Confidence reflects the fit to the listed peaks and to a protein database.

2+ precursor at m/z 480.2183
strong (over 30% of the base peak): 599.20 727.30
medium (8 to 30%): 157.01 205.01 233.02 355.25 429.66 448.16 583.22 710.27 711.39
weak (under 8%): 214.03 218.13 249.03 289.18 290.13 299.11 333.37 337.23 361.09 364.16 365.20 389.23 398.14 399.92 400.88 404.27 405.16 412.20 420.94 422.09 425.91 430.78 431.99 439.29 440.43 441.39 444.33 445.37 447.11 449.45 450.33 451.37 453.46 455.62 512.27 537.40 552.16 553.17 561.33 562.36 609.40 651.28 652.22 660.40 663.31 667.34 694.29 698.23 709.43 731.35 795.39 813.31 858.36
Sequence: TMQSM[+15.9949]FAK
Probability: 99%
Mods: oxidation on M5
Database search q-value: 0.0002
Marked peaks:
ion	m/z
y2+	218.13
y3+	365.20
y4+	512.27
y5+	599.20
y6+	727.30
y7+	858.36
y7++	429.66
b2+	233.02
b3+	361.09
b4+	448.16
b7+	813.31
y6-NH3+	710.27
y6-H2O++	355.25
a2+	205.01

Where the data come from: Species listed for the study: Mus musculus and Rattus norvegicus. Sample conditions: material: brain membrane fraction; treatment: affinity purification with anti-NRX1-3; method: Orbitrap Elite, CID top10. Protease used: trypsin. Fragmentation was done with CID. Fragment tolerance: 0.5 m/z.